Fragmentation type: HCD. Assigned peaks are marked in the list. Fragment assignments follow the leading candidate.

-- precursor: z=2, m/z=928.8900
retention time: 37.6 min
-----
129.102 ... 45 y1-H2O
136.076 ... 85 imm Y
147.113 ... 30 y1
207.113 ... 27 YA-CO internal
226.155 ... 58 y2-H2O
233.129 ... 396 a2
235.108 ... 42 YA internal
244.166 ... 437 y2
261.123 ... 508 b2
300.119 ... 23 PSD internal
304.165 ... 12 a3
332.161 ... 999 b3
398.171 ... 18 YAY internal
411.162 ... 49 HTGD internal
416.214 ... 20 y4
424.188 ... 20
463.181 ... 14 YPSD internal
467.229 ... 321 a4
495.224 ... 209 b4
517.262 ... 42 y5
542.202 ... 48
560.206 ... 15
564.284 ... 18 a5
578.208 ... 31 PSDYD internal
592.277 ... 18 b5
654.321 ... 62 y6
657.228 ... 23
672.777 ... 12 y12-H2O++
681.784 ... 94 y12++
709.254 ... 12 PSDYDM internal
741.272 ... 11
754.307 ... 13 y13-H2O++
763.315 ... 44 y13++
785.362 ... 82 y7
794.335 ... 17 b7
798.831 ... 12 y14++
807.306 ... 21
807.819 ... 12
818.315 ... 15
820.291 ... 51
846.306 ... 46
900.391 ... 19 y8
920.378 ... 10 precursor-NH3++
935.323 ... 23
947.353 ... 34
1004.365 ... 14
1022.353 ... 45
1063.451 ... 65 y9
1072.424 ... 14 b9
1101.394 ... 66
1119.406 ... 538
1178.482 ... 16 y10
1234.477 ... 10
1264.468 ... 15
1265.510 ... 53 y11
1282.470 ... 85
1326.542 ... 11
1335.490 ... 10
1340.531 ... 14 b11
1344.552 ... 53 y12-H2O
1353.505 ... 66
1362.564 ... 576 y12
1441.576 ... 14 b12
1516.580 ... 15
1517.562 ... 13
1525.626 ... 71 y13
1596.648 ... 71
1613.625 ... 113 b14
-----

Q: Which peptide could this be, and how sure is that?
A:
1) PYAYPSDYDMHTGDPK (0.90)

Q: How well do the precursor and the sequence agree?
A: By calculation the m/z is 928.8934, which means an error of -3.7 ppm.

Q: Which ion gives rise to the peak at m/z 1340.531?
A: m/z 1340.531 corresponds to b11, i.e. the first 11 residues (PYAYPSDYDMH), charge 1+.